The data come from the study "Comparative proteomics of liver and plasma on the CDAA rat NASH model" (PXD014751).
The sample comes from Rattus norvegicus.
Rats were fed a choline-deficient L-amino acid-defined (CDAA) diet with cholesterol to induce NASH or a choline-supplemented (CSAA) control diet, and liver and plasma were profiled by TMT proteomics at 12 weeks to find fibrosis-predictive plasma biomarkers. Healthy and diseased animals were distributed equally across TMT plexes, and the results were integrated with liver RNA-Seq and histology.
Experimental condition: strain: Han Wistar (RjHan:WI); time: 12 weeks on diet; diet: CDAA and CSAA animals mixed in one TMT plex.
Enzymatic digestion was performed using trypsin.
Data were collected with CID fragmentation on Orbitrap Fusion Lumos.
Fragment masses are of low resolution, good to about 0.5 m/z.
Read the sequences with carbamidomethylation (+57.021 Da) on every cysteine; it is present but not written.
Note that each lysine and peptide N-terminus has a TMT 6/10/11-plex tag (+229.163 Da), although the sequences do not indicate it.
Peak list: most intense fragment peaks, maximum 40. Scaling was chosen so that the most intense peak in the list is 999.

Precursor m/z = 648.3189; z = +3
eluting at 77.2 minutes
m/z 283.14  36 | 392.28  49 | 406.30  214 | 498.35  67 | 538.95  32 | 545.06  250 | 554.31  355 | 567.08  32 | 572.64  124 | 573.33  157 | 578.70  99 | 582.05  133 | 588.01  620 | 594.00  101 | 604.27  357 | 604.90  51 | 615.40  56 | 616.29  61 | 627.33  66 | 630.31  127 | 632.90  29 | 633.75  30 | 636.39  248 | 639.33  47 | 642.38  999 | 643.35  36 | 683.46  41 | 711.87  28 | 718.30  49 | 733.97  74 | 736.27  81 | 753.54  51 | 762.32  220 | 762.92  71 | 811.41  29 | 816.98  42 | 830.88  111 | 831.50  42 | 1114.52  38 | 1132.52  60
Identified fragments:
- 283.14: y2
- 406.30: b6++
- 498.35: b8++
- 554.31: b15+++
- 567.08: y11++
- 588.01: b16+++
- 604.27: b10++
- 632.90: b11++
- 642.38: prec-H2O+++
- 683.46: b12++
- 718.30: y7-H2O
- 733.97: b13++
- 736.27: y7
- 753.54: b14-H2O++
- 762.32: b14++
- 811.41: b6
- 830.88: b15++
- 1114.52: y11-H2O
- 1132.52: y11
Sequence: RPGAAEPSPDGTTGHTY
Estimated probability: 99%
Molecular formula: C80[13C]4H128N23[15N]O29; Precursor error: -1.8 ppm; Intensity explained: 65%; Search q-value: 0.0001; Source protein: Fibronectin (Fn1, P04937); Protein positions: 2425-2441; Neutral mass: 1941.935 Da